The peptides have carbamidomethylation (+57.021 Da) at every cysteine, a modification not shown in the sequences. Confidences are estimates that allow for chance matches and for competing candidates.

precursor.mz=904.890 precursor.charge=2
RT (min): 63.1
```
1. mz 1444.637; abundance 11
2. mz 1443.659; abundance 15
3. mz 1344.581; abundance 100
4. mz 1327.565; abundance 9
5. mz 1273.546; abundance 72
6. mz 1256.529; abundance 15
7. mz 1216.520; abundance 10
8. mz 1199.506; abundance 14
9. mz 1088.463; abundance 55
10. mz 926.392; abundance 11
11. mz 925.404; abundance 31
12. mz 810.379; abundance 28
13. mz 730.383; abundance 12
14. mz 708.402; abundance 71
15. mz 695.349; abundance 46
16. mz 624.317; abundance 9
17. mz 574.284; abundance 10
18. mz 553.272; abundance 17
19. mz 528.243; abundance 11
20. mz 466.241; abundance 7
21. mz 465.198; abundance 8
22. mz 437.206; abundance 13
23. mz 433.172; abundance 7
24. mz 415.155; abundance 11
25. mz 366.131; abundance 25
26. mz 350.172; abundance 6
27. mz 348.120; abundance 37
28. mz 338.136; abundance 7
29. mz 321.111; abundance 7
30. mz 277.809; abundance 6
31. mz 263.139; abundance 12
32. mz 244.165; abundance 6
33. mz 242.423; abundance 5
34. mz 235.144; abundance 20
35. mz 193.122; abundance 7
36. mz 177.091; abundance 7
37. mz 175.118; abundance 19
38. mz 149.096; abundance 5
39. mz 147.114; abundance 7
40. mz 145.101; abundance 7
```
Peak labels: 1344.58 = y12 | 1273.55 = y11 | 1088.46 = y9 | 695.35 = y6 | 348.12 = b3-H2O | 925.40 = y8 | 810.38 = y7 | 366.13 = b3 | 235.14 = int(YV-CO) | 175.12 = y1 | 553.27 = y4 | 1443.66 = y13 | 1199.51 = y10-NH3 | 437.21 = a4 | 263.14 = int(YV) | 1216.52 = y10 | 624.32 = y5 | 1327.57 = y12-NH3 | 465.20 = b4 | 338.14 = a3 | 466.24 = y3 | 350.17 = int(SYV)
Proposed peptides:
- N(+0.98)SYVAGQYDDAASYQR (prob. 0.98)
Modifications: deamidation on N1; Elemental formula: C77H109N21O30; Matched intensity: 72%; Backbone bonds with an ion: 12 of 15; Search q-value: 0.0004; Protein match: Glucose-6-phosphate 1-dehydrogenase (G6PD, P11413); Organism: Homo sapiens; Order not shown by the fragments: N1-Y3, Y14-Q15

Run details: The sample was taken from Homo sapiens. Recorded for this sample: strain: OSU-CLL; material: cells; treatment: alkyne-tagged analog 19; time: 2 h; extract: click-chemistry biotin azide streptavidin pull-down, tryptic digest. Digest: trypsin. The spectra come from Orbitrap Fusion Lumos, and fragmentation was by HCD.